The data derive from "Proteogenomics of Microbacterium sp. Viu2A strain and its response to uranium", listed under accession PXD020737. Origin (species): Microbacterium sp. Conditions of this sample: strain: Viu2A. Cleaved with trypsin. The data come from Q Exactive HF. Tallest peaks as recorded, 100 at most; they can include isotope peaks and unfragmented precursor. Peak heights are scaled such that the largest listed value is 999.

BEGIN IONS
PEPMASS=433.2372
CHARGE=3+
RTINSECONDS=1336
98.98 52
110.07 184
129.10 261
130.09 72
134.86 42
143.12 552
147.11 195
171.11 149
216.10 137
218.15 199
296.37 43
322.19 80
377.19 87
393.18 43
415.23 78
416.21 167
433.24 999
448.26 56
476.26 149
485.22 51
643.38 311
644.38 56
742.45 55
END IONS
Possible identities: {"AVM(ox)THVPGTVAAK": "highly likely"}
Mods: oxidation on M3
Chemical formula: C56H96N16O17S
Precursor mass error: +2.9 ppm
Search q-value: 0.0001
Residues the ladder does not order: A1-V2, M3-H5, P7-A11
Fragment matches: 147.11 y1, 218.15 y2, 643.38 y7, 322.19 y7(2+), 742.45 y8, 171.11 b2, 129.10 y1-H2O, 130.09 y1-NH3, 143.12 a2, 110.07 immonium H, 644.38 y7 isotope